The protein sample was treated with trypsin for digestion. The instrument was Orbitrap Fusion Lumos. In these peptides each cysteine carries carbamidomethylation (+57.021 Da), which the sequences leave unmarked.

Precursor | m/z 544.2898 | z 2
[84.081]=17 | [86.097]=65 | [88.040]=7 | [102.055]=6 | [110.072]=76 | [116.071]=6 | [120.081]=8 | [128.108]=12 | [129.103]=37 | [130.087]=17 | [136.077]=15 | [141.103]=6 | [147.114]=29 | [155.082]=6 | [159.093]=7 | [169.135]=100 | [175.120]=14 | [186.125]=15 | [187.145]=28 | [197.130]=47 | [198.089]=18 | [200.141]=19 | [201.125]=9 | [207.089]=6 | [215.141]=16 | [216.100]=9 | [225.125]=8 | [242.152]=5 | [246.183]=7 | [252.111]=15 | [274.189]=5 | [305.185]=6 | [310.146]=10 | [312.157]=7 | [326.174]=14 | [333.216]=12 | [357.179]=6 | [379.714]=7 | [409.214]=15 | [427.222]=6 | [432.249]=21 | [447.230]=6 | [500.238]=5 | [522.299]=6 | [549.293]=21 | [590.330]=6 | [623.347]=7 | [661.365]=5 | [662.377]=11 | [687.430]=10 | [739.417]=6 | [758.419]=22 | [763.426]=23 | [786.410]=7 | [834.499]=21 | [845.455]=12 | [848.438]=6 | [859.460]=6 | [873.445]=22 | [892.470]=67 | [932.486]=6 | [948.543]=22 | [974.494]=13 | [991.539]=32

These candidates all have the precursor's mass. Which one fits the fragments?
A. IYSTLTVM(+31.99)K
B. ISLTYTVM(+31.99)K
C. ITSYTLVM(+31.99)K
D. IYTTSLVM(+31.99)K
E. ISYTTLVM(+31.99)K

C = ITSYTLVM(+31.99)K. Number of matched b and y ions: 5 for A, 5 for B, 9 for C, 5 for D and 7 for E.

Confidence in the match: high, 90%
Annotation: imm L/I = 86.097, b2-H2O = 197.130, y1-H2O = 129.103, y1 = 147.114, a2 = 187.145, y7 = 873.445, imm K-NH3 = 84.081, y1-NH3 = 130.087, b2 = 215.141, imm Y = 136.077, y3 = 409.214, y8 = 974.494, y2 = 310.146, y5 = 623.347, y6 = 786.410, b4-H2O = 447.230, y4 = 522.299, b6-H2O = 661.365